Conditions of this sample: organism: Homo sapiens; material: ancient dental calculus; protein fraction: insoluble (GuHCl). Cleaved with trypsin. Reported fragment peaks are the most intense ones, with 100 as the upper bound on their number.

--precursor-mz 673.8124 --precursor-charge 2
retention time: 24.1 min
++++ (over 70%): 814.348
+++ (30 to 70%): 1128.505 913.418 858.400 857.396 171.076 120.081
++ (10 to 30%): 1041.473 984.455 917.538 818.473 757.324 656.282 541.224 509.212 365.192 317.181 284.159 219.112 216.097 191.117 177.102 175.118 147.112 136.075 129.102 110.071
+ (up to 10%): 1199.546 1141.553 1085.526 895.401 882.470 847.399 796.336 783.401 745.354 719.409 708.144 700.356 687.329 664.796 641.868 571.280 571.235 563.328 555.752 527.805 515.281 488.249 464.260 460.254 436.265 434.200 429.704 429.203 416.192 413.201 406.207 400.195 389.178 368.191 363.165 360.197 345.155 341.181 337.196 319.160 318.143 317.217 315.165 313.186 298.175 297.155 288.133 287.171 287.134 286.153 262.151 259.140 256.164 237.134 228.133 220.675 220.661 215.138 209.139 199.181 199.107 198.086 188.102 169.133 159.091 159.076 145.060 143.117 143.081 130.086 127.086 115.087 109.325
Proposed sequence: FASGAVGTFSC[Carbamidomethyl]SR - 0.99
Mods: carbamidomethylation on C11; Chemical formula: C57H87N17O19S; Precursor error: +1.3 ppm; Matched intensity: 45%; Cleavages seen: 11 of 12; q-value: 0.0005; Stretches of unproven order: S10-C11
Assigned peaks: 814.348 (y7), 120.081 (immonium F), 913.418 (y8), 1128.505 (y11), 191.117 (a2), 1041.473 (y10), 219.112 (b2), 216.097 (ASG internal), 757.324 (y6), 175.118 (y1), 984.455 (y9), 656.282 (y5), 509.212 (y4), 287.134 (ASGA internal), 434.200 (b5), 796.336 (y7-H2O), 416.192 (b5-H2O), 363.165 (b4), 198.086 (ASG-H2O internal), 895.401 (y8-H2O), 1199.546 (y12), 315.165 (SGAV internal), 159.076 (AS internal), 145.060 (SG internal), 345.155 (b4-H2O), 262.151 (y2), 228.133 (GAV internal), 406.207 (a5), 555.752 (y11-H2O^2), 288.133 (b3-H2O)